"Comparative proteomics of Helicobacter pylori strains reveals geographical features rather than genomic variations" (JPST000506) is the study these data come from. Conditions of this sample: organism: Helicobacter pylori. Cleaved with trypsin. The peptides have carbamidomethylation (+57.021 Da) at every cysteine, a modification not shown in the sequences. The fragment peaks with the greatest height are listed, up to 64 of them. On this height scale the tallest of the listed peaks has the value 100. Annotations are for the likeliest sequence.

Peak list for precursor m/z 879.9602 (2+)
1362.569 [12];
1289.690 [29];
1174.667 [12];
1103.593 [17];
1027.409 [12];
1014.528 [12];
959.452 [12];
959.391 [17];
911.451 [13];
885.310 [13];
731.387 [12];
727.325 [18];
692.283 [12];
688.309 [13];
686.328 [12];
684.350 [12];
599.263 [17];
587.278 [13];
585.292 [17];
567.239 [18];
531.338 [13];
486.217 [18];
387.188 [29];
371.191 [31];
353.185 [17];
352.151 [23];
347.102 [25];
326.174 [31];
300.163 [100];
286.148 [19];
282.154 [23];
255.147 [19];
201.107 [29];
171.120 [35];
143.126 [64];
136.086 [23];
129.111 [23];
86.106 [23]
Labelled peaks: 300.163: b3, 353.185: b4-H2O, 371.191: b4, 585.292: b6, 911.451: b9-H2O, 1103.593: y10, 1174.667: y11, 1289.690: y12
Leading candidate: AVEAVDACLGEILSLAK
Match confidence: fairly high
Alternative assignments: -
Mods: only the fixed ones | Formula: C76H131N19O26S | Precursor mass error: -9.9 ppm | Intensity explained: 28% | Bonds covered: 5 of 16 | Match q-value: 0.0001 | Protein's organism: Helicobacter pylori